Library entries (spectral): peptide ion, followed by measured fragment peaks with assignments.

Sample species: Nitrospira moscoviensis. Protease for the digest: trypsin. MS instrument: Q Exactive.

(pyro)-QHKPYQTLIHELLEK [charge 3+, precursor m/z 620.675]
129.103 100 y1-H2O
130.087 24 y1-NH3
136.076 35 Imm-Y
143.118 9
147.113 25 y1
157.097 6
159.091 13
166.061 6
175.119 17
176.082 8
183.149 6
185.166 11
187.144 7
197.128 7
199.181 13
200.139 6
212.103 15
214.119 8
215.139 7
219.149 6
221.104 57 a2
227.176 13
228.134 10
233.129 22
240.135 10
249.099 67 b2
249.124 8
253.119 6
258.145 15 y2-H2O
261.124 14
267.108 11
269.125 32
276.157 10 y2
277.119 13
285.157 8
293.136 9
334.141 25
340.199 37
368.193 40
377.194 20 b3
380.193 15 int IHE
384.716 7 y6 2+
389.184 12 int PYQ
389.241 6 y3
391.162 31
411.239 17
421.221 6
439.232 24
478.266 7
493.280 11 int LIHE
502.326 7 y4
507.307 11
594.325 7
602.295 6
603.319 7 int PYQTL
622.329 31
631.370 9 y5
677.332 6
679.850 9 b11 2+
735.416 23
768.427 22 y6
881.513 7 y7
979.508 6 b8
1095.630 9
P(correct): 99%

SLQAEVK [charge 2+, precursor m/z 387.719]
56.050 2
60.045 4 a1
69.070 2
70.029 2
70.066 7
72.081 21 Imm-V
72.535 4
74.061 3
84.045 8 Imm-E-H2O
84.081 7 Imm-K-NH3
86.097 100 Imm-L/I
87.055 7
88.039 2
101.071 9 Imm-Q
102.055 8 Imm-E
104.053 2
110.071 3
112.087 3
127.050 2
128.107 2
129.054 2
129.102 14 y1-H2O
130.086 6 y1-NH3
141.065 4
143.117 11
145.060 2
147.112 12 y1
157.133 2
158.091 3
159.076 16
169.061 4
171.112 4
173.128 72 a2
175.118 22
183.112 3 b2-H2O
187.071 7
200.102 4 int QA
201.122 8 b2
204.133 3
215.138 2
229.117 3 int EV
244.164 2
246.180 10 y2
254.149 5
256.091 2
265.181 3
274.186 3
276.164 6
278.657 2 y5-H2O 2+
311.134 3 int QAE-H2O
312.116 3
329.145 5 int QAE
341.190 2
357.212 3 y3-H2O
359.202 31
361.217 7
410.202 2
446.259 5 y4
458.234 5
474.227 5
475.262 9
556.308 3 y5-H2O
557.289 7 y5-NH3
574.316 5 y5
P(correct): 90%

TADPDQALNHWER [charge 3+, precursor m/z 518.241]
115.086 6
120.080 35
127.085 5
128.106 9
129.102 66
130.086 20
136.075 15
145.086 4
145.096 45 a2
147.112 37
149.044 10
157.096 11
167.055 29
173.091 27 b2
175.118 16 y1
185.092 5
187.070 4
213.086 8
215.137 5
221.084 4
223.063 6
225.042 8
228.170 7
233.164 7
239.093 14
240.133 7
246.180 45
262.139 5
277.116 6
281.049 5
288.118 4 b3
299.060 100
304.163 7 y2
315.128 6
341.144 10
344.975 19
359.026 15
359.154 10
409.206 7
415.033 14
440.722 12
476.233 7
488.197 6
490.240 5 y3
497.263 6
510.246 4
522.290 4
604.329 10
621.359 4
627.301 6 y4
633.310 7 y10 2+
635.270 12
715.362 6
733.371 15
734.343 5
741.342 10 y5
748.352 8
790.361 4
791.356 5
854.424 8 y6
880.434 15
925.461 8 y7
935.481 6
1053.509 6 y8
P(correct): 99%

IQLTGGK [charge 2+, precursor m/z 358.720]
69.071 6
70.066 3
72.082 1
74.061 3 Imm-T
84.082 7 Imm-K-NH3
86.097 100 Imm-L/I
97.066 2
101.072 1 Imm-Q
102.092 1
110.072 1
129.103 9 y1-H2O
130.087 2 y1-NH3
131.118 13
147.113 5 y1
153.103 2
169.134 1
175.119 6
180.102 2
186.124 2 y2-H2O
187.145 1
197.129 2
204.135 6 y2
208.097 2
214.156 2 a2
225.124 4 b2-NH3
242.150 7 b2
261.156 14 y3
293.172 2 y6-H2O 2+
327.689 1
344.194 1 y4-H2O
362.204 12 y4
448.241 2
457.285 1
475.289 10 y5
585.335 2 y6-H2O
586.322 6 y6-NH3
603.349 2 y6
P(correct): 99%